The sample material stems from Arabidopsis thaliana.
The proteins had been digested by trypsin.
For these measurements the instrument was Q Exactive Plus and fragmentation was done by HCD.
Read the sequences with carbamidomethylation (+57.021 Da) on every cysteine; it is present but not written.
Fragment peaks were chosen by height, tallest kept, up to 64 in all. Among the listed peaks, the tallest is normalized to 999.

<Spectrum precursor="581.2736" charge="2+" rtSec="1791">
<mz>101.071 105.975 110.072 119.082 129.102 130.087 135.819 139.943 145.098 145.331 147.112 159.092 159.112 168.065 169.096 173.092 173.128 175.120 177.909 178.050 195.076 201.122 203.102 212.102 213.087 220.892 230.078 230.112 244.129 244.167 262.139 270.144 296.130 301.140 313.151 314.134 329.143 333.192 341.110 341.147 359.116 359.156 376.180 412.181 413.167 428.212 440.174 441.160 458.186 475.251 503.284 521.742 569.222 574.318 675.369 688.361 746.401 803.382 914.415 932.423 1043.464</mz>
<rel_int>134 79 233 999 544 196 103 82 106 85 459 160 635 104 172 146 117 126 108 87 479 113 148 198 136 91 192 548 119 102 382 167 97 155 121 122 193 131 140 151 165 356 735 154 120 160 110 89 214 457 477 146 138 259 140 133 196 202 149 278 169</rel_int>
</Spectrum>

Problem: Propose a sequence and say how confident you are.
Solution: TQEDNVVNDK
P(correct): 99%

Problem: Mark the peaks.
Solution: 376.180 is y(3); 230.112 is b(2); 129.102 is y(1)-H2O; 147.112 is y(1); 475.251 is y(4); 262.139 is y(2); 359.156 is b(3); 932.423 is y(8); 574.318 is y(5); 458.186 is internal-EDNV; 803.382 is y(7); 212.102 is b(2)-H2O; 130.087 is y(1)-NH3; 329.143 is internal-DNV; 1043.464 is y(9)-NH3; 359.116 is internal-EDN; 428.212 is internal-DNVV; 341.147 is b(3)-H2O; 914.415 is y(8)-H2O; 521.742 is y(9)-H2O^2+; 341.110 is internal-EDN-H2O; 213.087 is b(2)-NH3; 101.071 is immonium Q; 688.361 is y(6); 244.129 is y(2)-H2O